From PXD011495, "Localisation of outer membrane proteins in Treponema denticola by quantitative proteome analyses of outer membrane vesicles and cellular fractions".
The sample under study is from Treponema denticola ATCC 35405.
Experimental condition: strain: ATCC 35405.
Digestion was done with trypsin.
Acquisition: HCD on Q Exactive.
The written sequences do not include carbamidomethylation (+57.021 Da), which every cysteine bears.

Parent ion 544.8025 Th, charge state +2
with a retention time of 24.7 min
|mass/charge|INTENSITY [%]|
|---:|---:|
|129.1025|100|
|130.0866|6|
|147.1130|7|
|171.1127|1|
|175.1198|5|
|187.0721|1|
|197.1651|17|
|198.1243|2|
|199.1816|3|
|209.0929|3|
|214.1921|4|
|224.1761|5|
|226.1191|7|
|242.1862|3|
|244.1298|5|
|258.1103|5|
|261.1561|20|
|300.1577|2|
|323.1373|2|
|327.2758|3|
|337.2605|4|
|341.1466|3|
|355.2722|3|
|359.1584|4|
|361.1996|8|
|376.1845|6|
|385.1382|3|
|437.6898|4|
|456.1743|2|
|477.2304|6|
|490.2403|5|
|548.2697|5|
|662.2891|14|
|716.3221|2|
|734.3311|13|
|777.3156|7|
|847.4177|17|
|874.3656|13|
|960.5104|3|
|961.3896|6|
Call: KIIGEATDNK (99%)
Formula: C46H81N13O17
Precursor mass error: +2.9 ppm
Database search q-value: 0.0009
Source protein: Pyruvate ferredoxin/flavodoxin oxidoreductase family protein (TDE_0665, Q73PY0)
Location: 447-456
Observed mass: 1087.590 Da
Fragment annotation: y1-H2O = 129.1025; y1-NH3 = 130.0866; y1 = 147.1130; a2 = 214.1921; b2-H2O = 224.1761; b2 = 242.1862; y2-NH3 = 244.1298; internal-GEA = 258.1103; y2 = 261.1561; internal-IGE = 300.1577; a3 = 327.2758; b3-H2O = 337.2605; b3 = 355.2722; y3-NH3 = 359.1584; y3 = 376.1845; y4 = 477.2304; y5 = 548.2697; y7-H2O = 716.3221; y7 = 734.3311; y8 = 847.4177; y9 = 960.5104